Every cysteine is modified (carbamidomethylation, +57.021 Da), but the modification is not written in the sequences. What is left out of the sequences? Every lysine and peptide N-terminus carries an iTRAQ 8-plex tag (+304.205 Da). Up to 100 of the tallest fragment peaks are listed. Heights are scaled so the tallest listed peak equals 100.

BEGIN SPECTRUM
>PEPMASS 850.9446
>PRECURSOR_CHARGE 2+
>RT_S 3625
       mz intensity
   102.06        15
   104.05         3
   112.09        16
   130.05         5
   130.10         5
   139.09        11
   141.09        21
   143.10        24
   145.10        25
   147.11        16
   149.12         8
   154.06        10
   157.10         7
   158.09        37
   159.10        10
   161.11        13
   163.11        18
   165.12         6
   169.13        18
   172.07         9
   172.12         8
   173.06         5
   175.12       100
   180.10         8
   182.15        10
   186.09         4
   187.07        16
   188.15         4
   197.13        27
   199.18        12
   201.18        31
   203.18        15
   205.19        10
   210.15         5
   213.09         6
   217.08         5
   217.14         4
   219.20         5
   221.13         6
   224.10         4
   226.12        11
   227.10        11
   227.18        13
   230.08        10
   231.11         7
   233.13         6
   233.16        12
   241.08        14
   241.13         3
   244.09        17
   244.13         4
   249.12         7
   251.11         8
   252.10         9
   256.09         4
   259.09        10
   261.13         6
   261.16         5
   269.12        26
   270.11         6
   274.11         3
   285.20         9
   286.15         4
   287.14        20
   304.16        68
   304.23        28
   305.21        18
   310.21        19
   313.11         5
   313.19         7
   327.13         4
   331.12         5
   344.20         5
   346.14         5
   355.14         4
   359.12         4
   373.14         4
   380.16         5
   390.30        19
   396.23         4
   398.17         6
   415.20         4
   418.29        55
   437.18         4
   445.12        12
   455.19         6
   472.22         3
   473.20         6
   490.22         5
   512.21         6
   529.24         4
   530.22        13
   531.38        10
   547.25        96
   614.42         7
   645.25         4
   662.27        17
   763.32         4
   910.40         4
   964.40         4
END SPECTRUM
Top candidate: IIM(+15.99)LFTDGGEER
Assignment confidence: secure, 99%
Calculated mass: 1699.8758 Da
Precursor mass error: -0.7 ppm
Cleavages seen: 9 of 11
Protein: Voltage-dependent calcium channel subunit alpha-2/delta-1 (Cacna2d1, P54290)
Location: 356-367
Ion assignments:
- y1, 175.12
- y5, 547.25
- y2, 304.16
- b1, 418.29
- y1-NH3, 158.09
- y2-NH3, 287.14
- a1, 390.30
- cleaved tag, 305.21
- int. GGE, 244.09
- y6, 662.27
- imm R-NH3, 112.09
- imm E, 102.06
- y5-NH3, 530.22
- int. DGG, 230.08
- b2, 531.38
- b3-CH4SO, 614.42
- y4-NH3, 473.20
- int. TDGG, 331.12
- y4, 490.22
- y2-H2O, 286.15
- y6-NH3, 645.25
- int. DGGE, 359.12
- y3-H2O, 415.20
- int. GGEE, 373.14
- y7, 763.32
- y5-H2O, 529.24
- int. TDG-H2O, 256.09
- y8, 910.40
- int. TDG, 274.11
- imm M, 104.05
- y4-H2O, 472.22

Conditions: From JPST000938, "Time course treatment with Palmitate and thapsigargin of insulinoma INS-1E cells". The origin of the sample is Rattus rattus. Sample conditions: material: INS-1E insulinoma cells; strain: INS-1E. Digestion protease: trypsin. Run on LTQ Orbitrap Velos, fragmented with HCD.